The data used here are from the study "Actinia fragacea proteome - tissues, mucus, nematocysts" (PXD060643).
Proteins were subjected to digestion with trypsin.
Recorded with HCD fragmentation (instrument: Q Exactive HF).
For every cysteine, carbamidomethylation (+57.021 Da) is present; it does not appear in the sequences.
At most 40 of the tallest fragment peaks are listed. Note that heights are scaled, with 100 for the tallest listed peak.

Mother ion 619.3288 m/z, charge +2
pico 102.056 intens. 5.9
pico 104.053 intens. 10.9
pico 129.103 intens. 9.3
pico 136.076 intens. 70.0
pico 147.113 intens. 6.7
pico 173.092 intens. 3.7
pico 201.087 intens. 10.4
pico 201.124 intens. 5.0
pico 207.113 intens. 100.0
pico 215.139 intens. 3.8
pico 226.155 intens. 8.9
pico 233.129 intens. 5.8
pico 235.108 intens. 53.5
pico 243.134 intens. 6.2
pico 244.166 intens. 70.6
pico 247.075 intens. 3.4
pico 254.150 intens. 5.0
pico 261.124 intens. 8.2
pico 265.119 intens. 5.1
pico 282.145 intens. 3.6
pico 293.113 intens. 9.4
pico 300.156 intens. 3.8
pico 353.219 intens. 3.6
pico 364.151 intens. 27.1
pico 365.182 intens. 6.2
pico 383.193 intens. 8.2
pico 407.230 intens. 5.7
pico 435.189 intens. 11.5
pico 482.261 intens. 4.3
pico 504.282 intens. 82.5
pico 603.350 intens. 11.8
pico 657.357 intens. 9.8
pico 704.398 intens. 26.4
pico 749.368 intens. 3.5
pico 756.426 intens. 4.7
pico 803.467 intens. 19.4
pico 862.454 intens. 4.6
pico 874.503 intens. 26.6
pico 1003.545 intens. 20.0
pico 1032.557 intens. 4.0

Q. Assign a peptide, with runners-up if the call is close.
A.
#1 AYEAVTVPYPK, probability 99%

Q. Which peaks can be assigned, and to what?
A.
102.056	immonium E
129.103	y1-H2O+
136.076	immonium Y
147.113	y1+
173.092	EA-CO internal
201.087	EA internal
201.124	VT internal
207.113	a2+
226.155	y2-H2O+
233.129	PY-CO internal
235.108	b2+
244.166	y2+
261.124	PY internal
265.119	YE-CO internal
282.145	EAV-H2O internal
293.113	YE internal
300.156	EAV internal
364.151	b3+
407.230	y3+
435.189	b4+
504.282	y4+
603.350	y5+
704.398	y6+
803.467	y7+
874.503	y8+
1003.545	y9+

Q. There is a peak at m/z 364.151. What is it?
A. m/z 364.151 is b3+: the first 3 residues (AYE), charge 1+.

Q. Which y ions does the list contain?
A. y1, y2, y3, y4, y5, y6, y7, y8 and y9.

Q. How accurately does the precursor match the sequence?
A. We calculate m/z 619.3268, so the error is +3.2 ppm.